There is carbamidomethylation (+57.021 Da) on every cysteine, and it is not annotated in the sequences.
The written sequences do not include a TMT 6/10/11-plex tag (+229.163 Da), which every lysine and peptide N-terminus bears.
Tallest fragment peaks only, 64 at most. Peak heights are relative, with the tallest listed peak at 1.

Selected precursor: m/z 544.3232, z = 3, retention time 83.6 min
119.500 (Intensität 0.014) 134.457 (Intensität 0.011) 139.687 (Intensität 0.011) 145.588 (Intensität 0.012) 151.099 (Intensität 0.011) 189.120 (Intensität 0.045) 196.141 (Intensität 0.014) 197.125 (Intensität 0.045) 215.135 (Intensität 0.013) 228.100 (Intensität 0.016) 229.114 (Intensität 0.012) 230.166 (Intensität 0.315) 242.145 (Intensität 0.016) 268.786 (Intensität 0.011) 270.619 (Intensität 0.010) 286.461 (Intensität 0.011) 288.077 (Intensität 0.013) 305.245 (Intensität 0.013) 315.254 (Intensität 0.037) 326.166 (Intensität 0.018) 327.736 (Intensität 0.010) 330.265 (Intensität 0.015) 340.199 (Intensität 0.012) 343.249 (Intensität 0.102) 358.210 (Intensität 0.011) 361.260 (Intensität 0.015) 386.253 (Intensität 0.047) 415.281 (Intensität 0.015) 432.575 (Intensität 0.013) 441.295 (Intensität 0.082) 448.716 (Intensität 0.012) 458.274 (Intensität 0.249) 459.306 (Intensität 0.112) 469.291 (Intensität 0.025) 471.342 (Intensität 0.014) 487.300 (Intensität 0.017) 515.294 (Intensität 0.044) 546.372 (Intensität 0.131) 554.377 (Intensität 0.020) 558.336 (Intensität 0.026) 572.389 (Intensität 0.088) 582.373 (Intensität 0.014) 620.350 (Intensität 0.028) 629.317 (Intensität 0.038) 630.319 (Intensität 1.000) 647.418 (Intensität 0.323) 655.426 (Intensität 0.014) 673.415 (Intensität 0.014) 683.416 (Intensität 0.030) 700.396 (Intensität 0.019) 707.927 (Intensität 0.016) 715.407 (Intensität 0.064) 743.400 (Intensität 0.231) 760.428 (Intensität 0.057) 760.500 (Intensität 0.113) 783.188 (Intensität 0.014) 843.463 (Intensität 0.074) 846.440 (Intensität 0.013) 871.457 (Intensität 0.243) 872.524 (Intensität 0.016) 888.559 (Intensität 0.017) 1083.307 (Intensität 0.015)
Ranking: {"IN[Deamidated]GDLQITKLG": "confident, 99%"}
Theoretical neutral mass: 1629.9707 Da | Error: -14.1 ppm | Share of listed intensity explained: 84% | Bond coverage: 9 of 10
Labelled peaks:
189.120 → y_2
546.372 → y_3
647.418 → y_4
760.500 → y_5
888.559 → y_6
343.249 → b_1
458.274 → b_2
515.294 → b_3
630.319 → b_4
743.400 → b_5
871.457 → b_6
315.254 → a_1
487.300 → a_3
715.407 → a_5
843.463 → a_6
197.125 → int IT-H2O
215.135 → int IT
229.114 → int DL
242.145 → int LQ
288.077 → int N[Deamidated]GD
441.295 → int TK-H2O
459.306 → int TK
471.342 → int KL
554.377 → int ITK-H2O
572.389 → int ITK
230.166 → tag ion

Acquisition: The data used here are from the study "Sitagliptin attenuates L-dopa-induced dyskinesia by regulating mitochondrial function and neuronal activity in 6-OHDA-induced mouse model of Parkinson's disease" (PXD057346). Sample: Mus musculus. Proteins were subjected to digestion with trypsin. Recorded with HCD fragmentation (instrument: Orbitrap Exploris 240).